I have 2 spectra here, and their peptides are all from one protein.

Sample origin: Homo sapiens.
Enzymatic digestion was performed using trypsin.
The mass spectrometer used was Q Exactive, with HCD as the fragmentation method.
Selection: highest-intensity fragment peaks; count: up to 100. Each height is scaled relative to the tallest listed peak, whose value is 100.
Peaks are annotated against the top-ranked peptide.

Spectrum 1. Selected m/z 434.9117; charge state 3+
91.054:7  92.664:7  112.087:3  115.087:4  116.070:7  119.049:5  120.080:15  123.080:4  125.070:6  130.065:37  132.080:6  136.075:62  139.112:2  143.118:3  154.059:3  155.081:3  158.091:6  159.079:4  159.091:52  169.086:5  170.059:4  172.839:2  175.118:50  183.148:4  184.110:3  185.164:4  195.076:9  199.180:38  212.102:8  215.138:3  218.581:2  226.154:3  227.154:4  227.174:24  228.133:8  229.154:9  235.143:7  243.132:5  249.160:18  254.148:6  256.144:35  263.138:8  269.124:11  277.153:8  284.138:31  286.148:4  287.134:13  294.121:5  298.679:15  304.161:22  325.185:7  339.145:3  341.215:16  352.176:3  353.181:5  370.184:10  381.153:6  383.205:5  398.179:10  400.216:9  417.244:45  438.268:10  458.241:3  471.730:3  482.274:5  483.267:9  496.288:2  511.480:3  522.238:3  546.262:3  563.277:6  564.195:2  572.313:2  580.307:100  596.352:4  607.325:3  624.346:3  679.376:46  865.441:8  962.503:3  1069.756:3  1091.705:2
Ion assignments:
y1	175.12
y2	304.16
y3	417.24
y4	580.31
y5	679.38
y6	865.44
y7	962.50
b2	227.17
b3	341.22
b4	438.27
b5	624.35
y1-NH3	158.09
y2-H2O	286.15
y2-NH3	287.13
y3-NH3	400.22
y4-NH3	563.28
b5-NH3	607.33
a2	199.18
a5	596.35
NP internal	212.10
LE-CO internal	215.14
IN internal	228.13
VY-CO internal	235.14
LE internal	243.13
YL-CO internal	249.16
PW-CO internal	256.14
VY internal	263.14
YL internal	277.15
PW internal	284.14
INP internal	325.19
PWV internal	383.21
NPW internal	398.18
imm R-NH3	112.09
imm Y	136.08
imm W	159.09
What it could be:
1. IINPWVYLER (99%)

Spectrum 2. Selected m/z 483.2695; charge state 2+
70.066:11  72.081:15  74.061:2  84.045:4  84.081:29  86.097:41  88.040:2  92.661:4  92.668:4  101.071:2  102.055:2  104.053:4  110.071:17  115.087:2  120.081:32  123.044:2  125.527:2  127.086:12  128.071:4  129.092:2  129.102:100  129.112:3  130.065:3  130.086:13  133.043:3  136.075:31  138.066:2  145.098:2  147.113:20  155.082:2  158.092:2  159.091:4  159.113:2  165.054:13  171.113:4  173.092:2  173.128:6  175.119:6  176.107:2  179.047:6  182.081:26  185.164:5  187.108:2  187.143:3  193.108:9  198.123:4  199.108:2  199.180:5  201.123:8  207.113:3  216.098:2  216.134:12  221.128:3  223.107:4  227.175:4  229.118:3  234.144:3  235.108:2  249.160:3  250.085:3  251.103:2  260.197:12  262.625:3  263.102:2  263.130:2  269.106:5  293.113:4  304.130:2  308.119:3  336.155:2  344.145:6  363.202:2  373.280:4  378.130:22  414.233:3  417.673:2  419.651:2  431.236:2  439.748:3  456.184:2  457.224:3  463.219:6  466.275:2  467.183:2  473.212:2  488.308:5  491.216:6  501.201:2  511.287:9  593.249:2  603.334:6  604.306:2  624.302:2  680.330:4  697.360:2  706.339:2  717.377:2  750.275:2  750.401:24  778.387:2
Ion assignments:
y1	147.11
y2	260.20
y3	373.28
y4	488.31
y5	603.33
y6	750.40
y7 2+	439.75
b2	216.13
b3	363.20
b6	706.34
y1-H2O	129.10
y1-NH3	130.09
y7-NH3 2+	431.24
b2-H2O	198.12
b2-NH3	199.11
DDL internal	344.15
FDD internal	378.13
FDDL internal	491.22
imm K-NH3	84.08
imm L/I	86.10
imm D	88.04
imm F	120.08
What it could be:
1. SKFDDLLK (99%)

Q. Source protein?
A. Protein LEG1 homolog (LEG1, Q6P5S2).

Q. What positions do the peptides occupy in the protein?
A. IINPWVYLER (51-60), SKFDDLLK (198-205).

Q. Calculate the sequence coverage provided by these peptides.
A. Sequence coverage: 18/330 residues, 5%.